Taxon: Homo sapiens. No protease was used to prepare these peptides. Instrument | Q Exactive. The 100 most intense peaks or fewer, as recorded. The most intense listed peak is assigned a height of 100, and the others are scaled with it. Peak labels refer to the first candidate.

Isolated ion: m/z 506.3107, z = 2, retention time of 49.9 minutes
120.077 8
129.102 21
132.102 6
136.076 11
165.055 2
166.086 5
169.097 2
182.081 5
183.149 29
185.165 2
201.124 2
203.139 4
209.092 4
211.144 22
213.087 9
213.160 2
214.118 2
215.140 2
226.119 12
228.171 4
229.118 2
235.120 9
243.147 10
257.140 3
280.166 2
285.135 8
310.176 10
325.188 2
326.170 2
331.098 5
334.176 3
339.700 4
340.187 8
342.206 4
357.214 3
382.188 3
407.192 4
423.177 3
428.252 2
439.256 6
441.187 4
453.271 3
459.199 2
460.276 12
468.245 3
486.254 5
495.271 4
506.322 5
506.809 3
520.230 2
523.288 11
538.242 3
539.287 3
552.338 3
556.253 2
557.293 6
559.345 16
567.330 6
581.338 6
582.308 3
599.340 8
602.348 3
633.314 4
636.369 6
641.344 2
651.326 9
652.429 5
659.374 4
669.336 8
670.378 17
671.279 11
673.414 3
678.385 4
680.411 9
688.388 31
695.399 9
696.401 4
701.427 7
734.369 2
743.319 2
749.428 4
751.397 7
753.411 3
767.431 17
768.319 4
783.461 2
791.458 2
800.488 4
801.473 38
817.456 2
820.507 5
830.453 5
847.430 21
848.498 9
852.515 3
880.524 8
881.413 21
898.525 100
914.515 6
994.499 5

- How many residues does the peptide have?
  It contains 9 residues.

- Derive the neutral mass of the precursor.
  Subtract 1.00728 from the m/z and multiply the result by 2: 1010.607 Da.

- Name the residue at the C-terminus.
  Leucine or isoleucine [L/I].

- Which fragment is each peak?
  y1 +L 132.102; y2 +A 203.139; y4 +KE 460.276; y5 +V 559.345; y6 +E 688.388; y7 +L 801.473; y8 +P 898.525; b2 +LP 211.144; b4 +LE 453.271; b5 +V 552.338; y6-H2O 670.378; y7-H2O 783.461; a2 183.149; internal PLE 340.187; internal EVK 357.214; internal VKEA 428.252; internal PLEV 439.256; internal EVKE 486.254

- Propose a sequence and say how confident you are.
  LPLEVKEAL (confidence 99%)
Looks chimeric with: VPVRDIPAF, charge 2, m/z 507.30; its peaks: y1 166.086; y3 334.176; b5 567.330; b6 680.411; y7 817.456; b8 848.498; y8 914.515